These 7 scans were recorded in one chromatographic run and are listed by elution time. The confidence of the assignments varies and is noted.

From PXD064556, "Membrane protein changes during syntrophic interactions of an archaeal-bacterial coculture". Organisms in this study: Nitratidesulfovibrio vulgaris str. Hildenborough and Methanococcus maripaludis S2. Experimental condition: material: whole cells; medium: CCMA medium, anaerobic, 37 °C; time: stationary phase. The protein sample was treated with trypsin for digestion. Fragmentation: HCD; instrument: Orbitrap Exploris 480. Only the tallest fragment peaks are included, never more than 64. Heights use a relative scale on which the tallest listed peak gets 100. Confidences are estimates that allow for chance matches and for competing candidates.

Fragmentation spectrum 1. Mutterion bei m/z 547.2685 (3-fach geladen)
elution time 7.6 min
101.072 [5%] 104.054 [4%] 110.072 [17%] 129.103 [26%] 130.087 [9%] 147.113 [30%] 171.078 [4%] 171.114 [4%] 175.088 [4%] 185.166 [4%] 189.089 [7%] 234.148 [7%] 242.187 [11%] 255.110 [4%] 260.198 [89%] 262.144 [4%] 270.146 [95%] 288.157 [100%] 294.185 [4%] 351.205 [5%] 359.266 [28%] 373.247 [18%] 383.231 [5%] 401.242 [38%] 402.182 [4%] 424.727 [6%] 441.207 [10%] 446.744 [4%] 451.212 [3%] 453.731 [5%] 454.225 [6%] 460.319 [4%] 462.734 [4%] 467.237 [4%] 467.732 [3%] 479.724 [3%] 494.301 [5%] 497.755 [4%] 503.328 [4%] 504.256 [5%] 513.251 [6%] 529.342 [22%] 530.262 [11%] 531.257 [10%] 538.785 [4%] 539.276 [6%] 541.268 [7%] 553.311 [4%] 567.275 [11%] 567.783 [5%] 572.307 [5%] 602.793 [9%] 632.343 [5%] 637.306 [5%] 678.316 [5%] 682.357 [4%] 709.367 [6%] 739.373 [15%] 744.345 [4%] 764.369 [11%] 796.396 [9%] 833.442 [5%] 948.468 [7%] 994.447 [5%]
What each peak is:
147.113: y1 +K
234.148: y2 +S
764.369: y7
451.212: y8(2+) +H
479.724: y9(2+) +G
504.256: y14(3+)
553.311: b5
682.357: b6 +E
739.373: b7 +G
467.237: b9(2+) +HG
567.275: b11(2+) +EA
602.793: b12(2+) +A
129.103: y1-18
130.087: y1-17
541.268: precursor-18(3+)
110.072: Imm-H
Interpretation: ERPAVEGHGEAAW[Oxidation]SK, strong, 90%
Intensity explained: 21% | Precursor neutral mass: 1638.784 Da

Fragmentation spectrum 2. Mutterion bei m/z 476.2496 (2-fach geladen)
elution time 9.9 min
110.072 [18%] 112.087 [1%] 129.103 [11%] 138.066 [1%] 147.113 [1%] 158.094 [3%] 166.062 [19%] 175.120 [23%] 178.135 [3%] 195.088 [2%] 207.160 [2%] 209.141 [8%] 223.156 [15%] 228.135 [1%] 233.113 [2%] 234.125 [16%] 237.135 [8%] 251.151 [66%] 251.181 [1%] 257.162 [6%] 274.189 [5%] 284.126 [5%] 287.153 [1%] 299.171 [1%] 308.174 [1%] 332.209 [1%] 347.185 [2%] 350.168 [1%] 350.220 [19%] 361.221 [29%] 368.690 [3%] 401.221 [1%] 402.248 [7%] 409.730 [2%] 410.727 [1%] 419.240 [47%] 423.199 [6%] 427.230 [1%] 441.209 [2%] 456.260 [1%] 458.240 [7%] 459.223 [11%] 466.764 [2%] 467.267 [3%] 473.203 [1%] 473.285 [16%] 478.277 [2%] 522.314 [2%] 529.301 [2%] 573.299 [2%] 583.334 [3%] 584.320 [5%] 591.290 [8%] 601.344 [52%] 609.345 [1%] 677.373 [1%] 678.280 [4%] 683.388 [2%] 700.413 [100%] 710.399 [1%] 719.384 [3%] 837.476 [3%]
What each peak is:
233.113: y2 +VD
529.301: y5 +PAK
195.088: b2 +HG
308.174: b3 +I
423.199: b4 +D
591.290: b6 +PA
719.384: b7 +K
409.730: b8(2+) +V
401.221: b8-17(2+)
110.072: Imm-H
Interpretation: HGIDPAKVD, moderate, 70%; anything else, very weak, 30%
Precursor neutral mass: 950.485 Da

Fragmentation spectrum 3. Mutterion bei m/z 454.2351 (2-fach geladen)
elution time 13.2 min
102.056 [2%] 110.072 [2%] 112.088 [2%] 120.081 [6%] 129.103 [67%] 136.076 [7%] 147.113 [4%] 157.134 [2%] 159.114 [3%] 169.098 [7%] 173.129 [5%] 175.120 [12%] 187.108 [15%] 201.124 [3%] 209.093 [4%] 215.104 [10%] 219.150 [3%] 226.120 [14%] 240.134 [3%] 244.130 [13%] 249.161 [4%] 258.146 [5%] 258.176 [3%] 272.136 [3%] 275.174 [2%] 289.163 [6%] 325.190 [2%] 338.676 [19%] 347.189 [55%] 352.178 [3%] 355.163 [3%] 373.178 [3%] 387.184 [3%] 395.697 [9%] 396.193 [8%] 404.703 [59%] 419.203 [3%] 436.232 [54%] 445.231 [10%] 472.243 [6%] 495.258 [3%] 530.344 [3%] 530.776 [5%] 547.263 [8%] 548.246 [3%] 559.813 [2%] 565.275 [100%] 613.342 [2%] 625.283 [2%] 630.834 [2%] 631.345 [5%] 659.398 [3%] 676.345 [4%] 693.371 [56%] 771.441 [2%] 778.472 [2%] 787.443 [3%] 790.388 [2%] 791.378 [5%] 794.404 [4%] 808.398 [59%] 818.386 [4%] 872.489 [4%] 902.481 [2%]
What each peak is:
175.120: y1 +R
289.163: y2 +N
436.232: y3 +F
565.275: y4 +E
693.371: y5 +K
347.189: y5(2+)
808.398: y6 +D
404.703: y6(2+)
215.104: b2 +VD
472.243: b4 +KE
272.136: y2-17
419.203: y3-17
547.263: y4-18
548.246: y4-17
676.345: y5-17
338.676: y5-17(2+)
790.388: y6-18
791.378: y6-17
395.697: y6-18(2+)
396.193: y6-17(2+)
325.190: b3-18
187.108: a2
445.231: precursor-18(2+)
240.134: int. KE-18
244.130: int. DK
258.146: int. KE
102.056: Imm-E
112.088: Imm-R-17
120.081: Imm-F
Interpretation: VDKEFNR, very strong, 99%
Intensity explained: 74% | Precursor neutral mass: 906.456 Da

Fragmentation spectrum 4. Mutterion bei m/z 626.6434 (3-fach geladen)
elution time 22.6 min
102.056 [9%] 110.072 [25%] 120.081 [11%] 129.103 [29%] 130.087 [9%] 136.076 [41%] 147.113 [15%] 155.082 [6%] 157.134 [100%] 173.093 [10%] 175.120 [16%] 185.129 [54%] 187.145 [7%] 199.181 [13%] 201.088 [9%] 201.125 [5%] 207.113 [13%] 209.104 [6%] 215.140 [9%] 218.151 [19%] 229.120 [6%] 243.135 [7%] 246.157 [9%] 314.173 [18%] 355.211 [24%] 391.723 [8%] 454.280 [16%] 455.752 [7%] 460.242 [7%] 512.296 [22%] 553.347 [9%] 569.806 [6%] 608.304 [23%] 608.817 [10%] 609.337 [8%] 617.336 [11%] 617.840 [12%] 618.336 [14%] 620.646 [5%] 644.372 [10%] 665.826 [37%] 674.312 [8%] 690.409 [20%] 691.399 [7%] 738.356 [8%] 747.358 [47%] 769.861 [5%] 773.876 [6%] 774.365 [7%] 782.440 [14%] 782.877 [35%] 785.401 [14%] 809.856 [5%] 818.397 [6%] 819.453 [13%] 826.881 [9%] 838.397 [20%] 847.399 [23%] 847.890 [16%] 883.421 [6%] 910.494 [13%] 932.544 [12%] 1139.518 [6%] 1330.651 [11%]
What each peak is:
147.113: y1 +K
218.151: y2 +A
355.211: y3 +H
454.280: y4 +V
553.347: y5 +V
690.409: y6 +H
819.453: y7 +E
932.544: y8 +L
1330.651: y12
665.826: y12(2+)
747.358: y13(2+) +Y
782.877: y14(2+) +A
847.399: y15(2+) +E
185.129: b2 +AL
314.173: b3 +E
129.103: y1-18
130.087: y1-17
201.125: y2-17
738.356: y13-18(2+)
773.876: y14-18(2+)
774.365: y14-17(2+)
838.397: y15-18(2+)
157.134: a2
173.093: int. EA-28
201.088: int. EA
209.104: int. HA
215.140: int. LE-28
243.135: int. LE
102.056: Imm-E
110.072: Imm-H
136.076: Imm-Y
Interpretation: ALEAYDN[Ammonia-loss]GELEHVVHAK, moderate, 70%; anything else, very weak, 30%
Precursor neutral mass: 1876.908 Da

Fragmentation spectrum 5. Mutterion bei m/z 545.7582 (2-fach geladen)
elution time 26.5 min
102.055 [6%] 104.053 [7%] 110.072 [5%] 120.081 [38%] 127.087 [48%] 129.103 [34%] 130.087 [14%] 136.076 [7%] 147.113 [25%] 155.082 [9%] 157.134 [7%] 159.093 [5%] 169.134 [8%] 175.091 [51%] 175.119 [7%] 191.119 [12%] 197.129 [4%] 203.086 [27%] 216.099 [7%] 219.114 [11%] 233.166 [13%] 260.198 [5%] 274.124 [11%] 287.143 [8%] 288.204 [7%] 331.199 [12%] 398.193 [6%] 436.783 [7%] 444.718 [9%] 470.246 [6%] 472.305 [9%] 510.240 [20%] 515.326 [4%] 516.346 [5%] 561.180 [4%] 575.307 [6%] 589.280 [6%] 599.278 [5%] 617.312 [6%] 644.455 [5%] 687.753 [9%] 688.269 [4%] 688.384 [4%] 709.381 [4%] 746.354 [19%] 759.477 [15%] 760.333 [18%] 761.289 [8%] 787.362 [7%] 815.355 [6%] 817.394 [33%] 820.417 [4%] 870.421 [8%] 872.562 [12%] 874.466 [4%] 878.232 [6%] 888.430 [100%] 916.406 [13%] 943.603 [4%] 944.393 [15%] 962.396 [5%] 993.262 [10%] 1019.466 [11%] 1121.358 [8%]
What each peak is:
147.113: y1 +K
599.278: y5
746.354: y6 +F
817.394: y7 +A
888.430: y8 +A
444.718: y8(2+)
1019.466: y9 +M
510.240: y9(2+)
203.086: b2 +AM
274.124: b3 +A
944.393: b9
129.103: y1-18
130.087: y1-17
870.421: y8-18
175.091: a2
916.406: a9
191.119: int. AF-28
219.114: int. AF
104.053: Imm-M
120.081: Imm-F
Interpretation: AMAAFVMAEK with a sodium ion in place of a proton (+21.982 Da); the site is not settled, strong, 90%
Precursor neutral mass: 1089.502 Da

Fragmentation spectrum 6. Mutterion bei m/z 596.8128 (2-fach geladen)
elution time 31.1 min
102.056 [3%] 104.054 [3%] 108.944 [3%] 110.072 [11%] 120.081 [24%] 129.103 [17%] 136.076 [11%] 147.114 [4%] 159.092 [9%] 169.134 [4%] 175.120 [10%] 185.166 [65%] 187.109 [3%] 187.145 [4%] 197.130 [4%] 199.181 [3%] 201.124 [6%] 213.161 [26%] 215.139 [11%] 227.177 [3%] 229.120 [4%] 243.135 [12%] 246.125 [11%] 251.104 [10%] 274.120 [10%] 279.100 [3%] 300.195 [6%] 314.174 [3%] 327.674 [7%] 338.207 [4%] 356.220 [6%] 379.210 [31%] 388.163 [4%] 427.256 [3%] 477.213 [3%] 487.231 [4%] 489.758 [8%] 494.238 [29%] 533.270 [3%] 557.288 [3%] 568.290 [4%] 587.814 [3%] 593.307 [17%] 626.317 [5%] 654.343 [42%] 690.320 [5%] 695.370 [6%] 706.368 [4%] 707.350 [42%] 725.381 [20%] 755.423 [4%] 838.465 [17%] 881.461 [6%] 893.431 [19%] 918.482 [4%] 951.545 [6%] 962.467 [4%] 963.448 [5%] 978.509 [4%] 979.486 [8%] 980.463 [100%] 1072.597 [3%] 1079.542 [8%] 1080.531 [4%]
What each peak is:
175.120: y1 +R
379.210: y3 +GF
494.238: y4 +N[Deamidated]
593.307: y5 +V
707.350: y6 +N
893.431: y7 +W
980.463: y8 +S
1079.542: y9 +V
213.161: b2 +LV
300.195: b3 +S
477.213: y4-17
690.320: y6-17
185.166: a2
187.109: int. VS
246.125: int. SW-28
274.120: int. SW
388.163: int. SWN
487.231: int. VSWN
120.081: Imm-F
159.092: Imm-W
Interpretation: LVSWNVN[Deamidated]GFR, very strong, 99%
Intensity explained: 59% | Precursor neutral mass: 1191.611 Da

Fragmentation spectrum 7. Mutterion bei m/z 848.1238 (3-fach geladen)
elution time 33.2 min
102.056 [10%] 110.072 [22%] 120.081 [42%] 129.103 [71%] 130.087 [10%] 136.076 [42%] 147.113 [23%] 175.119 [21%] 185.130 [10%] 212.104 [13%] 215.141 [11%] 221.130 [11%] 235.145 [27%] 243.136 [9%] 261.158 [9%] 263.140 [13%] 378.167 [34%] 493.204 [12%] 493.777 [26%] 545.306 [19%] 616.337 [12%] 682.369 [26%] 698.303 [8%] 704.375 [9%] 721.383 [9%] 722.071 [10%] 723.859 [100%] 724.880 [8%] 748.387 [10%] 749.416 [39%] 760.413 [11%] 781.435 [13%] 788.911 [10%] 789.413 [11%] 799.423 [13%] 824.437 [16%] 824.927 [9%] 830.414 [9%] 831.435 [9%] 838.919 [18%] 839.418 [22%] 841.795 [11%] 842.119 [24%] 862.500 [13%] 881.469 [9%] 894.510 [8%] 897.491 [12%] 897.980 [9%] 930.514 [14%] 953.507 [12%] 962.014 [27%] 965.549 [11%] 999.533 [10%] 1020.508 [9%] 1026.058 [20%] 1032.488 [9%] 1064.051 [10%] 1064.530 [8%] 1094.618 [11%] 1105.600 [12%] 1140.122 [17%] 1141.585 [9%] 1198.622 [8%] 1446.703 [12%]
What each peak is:
147.113: y1 +K
261.158: y2 +N
545.306: y6
682.369: y7 +H
781.435: y8 +V
894.510: y9 +L
965.549: y10 +A
616.337: y12(2+) +HE
897.491: y17(2+)
962.014: y18(2+) +E
1026.058: y19(2+) +K
722.071: y20(3+) +L
1140.122: y21(2+) +D
760.413: y21(3+)
263.140: b2 +YV
378.167: b3 +D
748.387: b6 +LKE
788.911: b13(2+)
824.437: b14(2+) +A
930.514: b16(2+) +LV
1105.600: b20(2+)
129.103: y1-18
130.087: y1-17
953.507: y18-17(2+)
235.145: a2
841.795: precursor-18(3+)
842.119: precursor-17(3+)
185.130: int. AL
102.056: Imm-E
110.072: Imm-H
136.076: Imm-Y
789.413: b13(2+) isotope
Interpretation: YVDLKEAYKSLHEALVHGGVANK isolated at M+1, very strong, 99%
Intensity explained: 53% | Precursor neutral mass: 2541.350 Da (M+1 peak)